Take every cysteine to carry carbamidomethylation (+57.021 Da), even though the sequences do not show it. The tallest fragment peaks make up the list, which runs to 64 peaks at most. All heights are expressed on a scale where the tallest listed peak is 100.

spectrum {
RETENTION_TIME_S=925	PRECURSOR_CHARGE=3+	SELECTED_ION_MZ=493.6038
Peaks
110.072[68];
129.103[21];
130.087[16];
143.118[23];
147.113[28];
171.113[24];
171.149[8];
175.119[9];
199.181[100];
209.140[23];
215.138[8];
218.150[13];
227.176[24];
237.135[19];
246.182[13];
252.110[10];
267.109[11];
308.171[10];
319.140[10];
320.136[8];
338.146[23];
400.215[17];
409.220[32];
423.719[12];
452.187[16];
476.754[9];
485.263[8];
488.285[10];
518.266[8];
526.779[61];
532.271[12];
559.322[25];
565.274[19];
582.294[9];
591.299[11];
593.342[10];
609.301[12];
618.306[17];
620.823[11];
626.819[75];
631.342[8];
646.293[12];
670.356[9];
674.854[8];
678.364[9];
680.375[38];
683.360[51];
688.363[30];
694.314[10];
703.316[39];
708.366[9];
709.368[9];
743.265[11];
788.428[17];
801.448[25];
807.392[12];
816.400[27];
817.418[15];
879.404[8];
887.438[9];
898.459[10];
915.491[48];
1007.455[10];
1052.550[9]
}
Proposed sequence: LLAEHNLEANQVK
P(correct): 0.99
Formula: C64H107N19O21
Monoisotopic mass: 1477.7889 Da
Backbone bonds with an ion: 11 of 12
From protein: Dihydrolipoyllysine-residue succinyltransferase component of 2-oxoglutarate dehydrogenase complex (VC_2086, Q9KQB4)
Protein positions: 120-132
Protein's organism: Vibrio cholerae
Peak identities: H immonium = 110.072, y1-H2O = 129.103, y1-NH3 = 130.087, y1 = 147.113, a2 = 199.181, b2 = 227.176, y2 = 246.182, int(HN) = 252.110, int(EH) = 267.109, int(AEH-H2O) = 320.136, int(AEH) = 338.146, int(AEHN) = 452.187, y4 = 488.285, y9-NH3²⁺ = 518.266, y9²⁺ = 526.779, y5 = 559.322, y10-H2O²⁺ = 582.294, y10²⁺ = 591.299, y11-NH3²⁺ = 618.306, y11²⁺ = 626.819, y6-H2O = 670.356, y12-NH3²⁺ = 674.854, b6 = 678.364, y12²⁺ = 683.360, y6 = 688.363, y7 = 801.448, y8-NH3 = 898.459, y8 = 915.491, y9 = 1052.550

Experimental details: Species: Vibrio cholerae O1 biovar El Tor str. N16961. Sample conditions: strain: N16961; material: membrane fraction; fraction: gel band 10. Enzyme used for proteolysis: trypsin. MS/MS acquired on Orbitrap Fusion Lumos.